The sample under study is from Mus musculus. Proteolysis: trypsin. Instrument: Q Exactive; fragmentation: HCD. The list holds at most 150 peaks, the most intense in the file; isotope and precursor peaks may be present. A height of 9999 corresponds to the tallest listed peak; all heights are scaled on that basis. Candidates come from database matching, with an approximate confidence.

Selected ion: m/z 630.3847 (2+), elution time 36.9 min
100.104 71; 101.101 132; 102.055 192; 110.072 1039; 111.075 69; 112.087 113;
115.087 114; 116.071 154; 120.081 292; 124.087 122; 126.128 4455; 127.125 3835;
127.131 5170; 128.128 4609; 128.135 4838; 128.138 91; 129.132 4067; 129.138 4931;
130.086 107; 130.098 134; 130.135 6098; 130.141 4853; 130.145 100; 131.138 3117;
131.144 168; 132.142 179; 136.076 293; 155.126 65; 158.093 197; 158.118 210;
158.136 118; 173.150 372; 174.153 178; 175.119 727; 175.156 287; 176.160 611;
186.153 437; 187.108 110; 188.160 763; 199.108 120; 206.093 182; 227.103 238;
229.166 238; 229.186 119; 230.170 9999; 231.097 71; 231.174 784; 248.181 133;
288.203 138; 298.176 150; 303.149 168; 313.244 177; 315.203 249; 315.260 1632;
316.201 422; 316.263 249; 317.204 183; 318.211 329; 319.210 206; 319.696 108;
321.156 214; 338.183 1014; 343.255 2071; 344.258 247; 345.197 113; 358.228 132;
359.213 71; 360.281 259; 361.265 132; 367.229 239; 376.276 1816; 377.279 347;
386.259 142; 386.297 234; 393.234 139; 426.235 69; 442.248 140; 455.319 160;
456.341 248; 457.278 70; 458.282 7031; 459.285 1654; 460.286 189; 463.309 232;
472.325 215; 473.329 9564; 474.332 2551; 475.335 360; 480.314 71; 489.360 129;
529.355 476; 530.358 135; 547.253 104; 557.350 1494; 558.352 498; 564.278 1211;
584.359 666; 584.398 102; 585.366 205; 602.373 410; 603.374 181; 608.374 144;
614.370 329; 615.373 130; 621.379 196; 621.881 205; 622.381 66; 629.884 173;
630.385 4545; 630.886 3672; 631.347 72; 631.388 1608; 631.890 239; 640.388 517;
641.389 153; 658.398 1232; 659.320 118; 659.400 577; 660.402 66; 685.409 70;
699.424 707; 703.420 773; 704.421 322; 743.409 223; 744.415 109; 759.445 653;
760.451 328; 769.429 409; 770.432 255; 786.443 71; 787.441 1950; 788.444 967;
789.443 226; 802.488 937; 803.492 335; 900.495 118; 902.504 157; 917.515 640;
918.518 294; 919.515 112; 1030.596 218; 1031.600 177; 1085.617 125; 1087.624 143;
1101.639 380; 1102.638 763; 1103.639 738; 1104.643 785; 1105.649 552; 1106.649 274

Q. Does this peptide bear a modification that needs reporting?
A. Yes, a TMT 6/10/11-plex tag on the N-terminus and a TMT 6/10/11-plex tag on K7.

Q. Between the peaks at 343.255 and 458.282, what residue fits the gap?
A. Gap: 115.027 | Match: aspartate (D) | Residue mass: 115.027

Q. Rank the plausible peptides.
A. (+229.16)-LDVTEPK(+229.16) 0.99

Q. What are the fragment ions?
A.
- 376.28: y1
- 473.33: y2
- 602.37: y3
- 703.42: y4
- 802.49: y5
- 917.52: y6
- 343.26: b1
- 458.28: b2
- 557.35: b3
- 658.40: b4
- 787.44: b5
- 455.32: y2-H2O
- 584.36: y3-H2O
- 685.41: y4-H2O
- 393.23: y5-NH3²⁺
- 900.50: y6-NH3
- 640.39: b4-H2O
- 769.43: b5-H2O
- 315.26: a1
- 529.36: a3
- 759.45: a5
- 621.38: precursor-H2O²⁺
- 630.39: precursor²⁺
- 199.11: internal EP-CO
- 227.10: internal EP
- 231.10: internal TE
- 102.06: imm. E
- 230.17: tag ion
- 126.13: tag reporter
- 127.13: tag reporter
- 127.13: tag reporter
- 128.13: tag reporter
- 128.14: tag reporter
- 128.14: tag reporter
- 129.13: tag reporter
- 129.14: tag reporter
- 130.14: tag reporter
- 130.14: tag reporter
- 130.15: tag reporter
- 131.14: tag reporter
- 131.14: tag reporter
- 132.14: tag reporter M+1
- 231.17: tag ion M+1
- 316.26: a1 M+1
- 344.26: b1 M+1
- 377.28: y1 M+1
- 459.29: b2 M+1
- 460.29: b2 M+2
- 474.33: y2 M+1
- 475.34: y2 M+2
- 530.36: a3 M+1
- 558.35: b3 M+1
- 585.37: y3-H2O M+1
- 603.37: y3 M+1
- 621.88: precursor-H2O²⁺ M+1
- 622.38: precursor-H2O²⁺ M+2
- 630.89: precursor²⁺ M+1
- 631.39: precursor²⁺ M+2
- 631.89: precursor²⁺ M+3
- 641.39: b4-H2O M+1
- 659.40: b4 M+1
- 660.40: b4 M+2
- 704.42: y4 M+1
- 760.45: a5 M+1
- 770.43: b5-H2O M+1
- 788.44: b5 M+1
- 789.44: b5 M+2
- 803.49: y5 M+1
- 918.52: y6 M+1
- 919.52: y6 M+2

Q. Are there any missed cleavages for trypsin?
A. Zero missed sites.

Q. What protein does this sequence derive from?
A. Obscurin (Obscn, A2AAJ9), residues 1130 to 1136.